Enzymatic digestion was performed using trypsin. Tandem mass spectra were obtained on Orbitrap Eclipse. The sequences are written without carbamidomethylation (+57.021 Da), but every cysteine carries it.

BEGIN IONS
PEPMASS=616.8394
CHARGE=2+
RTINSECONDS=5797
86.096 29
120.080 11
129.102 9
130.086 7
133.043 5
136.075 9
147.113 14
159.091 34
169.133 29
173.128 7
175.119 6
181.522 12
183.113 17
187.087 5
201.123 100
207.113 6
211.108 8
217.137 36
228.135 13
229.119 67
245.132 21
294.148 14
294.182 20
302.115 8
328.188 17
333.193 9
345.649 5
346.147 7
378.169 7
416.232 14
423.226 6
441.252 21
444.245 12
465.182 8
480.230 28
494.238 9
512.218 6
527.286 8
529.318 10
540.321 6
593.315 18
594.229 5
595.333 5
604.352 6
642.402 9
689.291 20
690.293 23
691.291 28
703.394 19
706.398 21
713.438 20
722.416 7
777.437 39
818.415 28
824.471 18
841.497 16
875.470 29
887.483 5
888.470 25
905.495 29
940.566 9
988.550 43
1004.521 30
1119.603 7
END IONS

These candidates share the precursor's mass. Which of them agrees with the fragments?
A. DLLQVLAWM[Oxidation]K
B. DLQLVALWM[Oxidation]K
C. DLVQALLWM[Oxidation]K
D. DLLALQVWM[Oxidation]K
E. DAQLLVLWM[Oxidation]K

DLVQALLWM[Oxidation]K, option C. Looking at matched b and y ions, we get 4 for A, 5 for B, 10 for C, 4 for D and 4 for E.

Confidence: very high
Matched peaks:
147.113 y1+
294.148 y2+
480.230 y3+
593.315 y4+
706.398 y5+
777.437 y6+
905.495 y7+
229.119 b2+
328.188 b3+
527.286 b5+
129.102 y1-H2O+
130.086 y1-NH3+
416.232 y3-CH4SO+
529.318 y4-CH4SO+
642.402 y5-CH4SO+
713.438 y6-CH4SO+
841.497 y7-CH4SO+
888.470 y7-NH3+
940.566 y8-CH4SO+
211.108 b2-H2O+
201.123 a2+
228.135 int(VQ)
86.096 Imm-L/I
159.091 Imm-W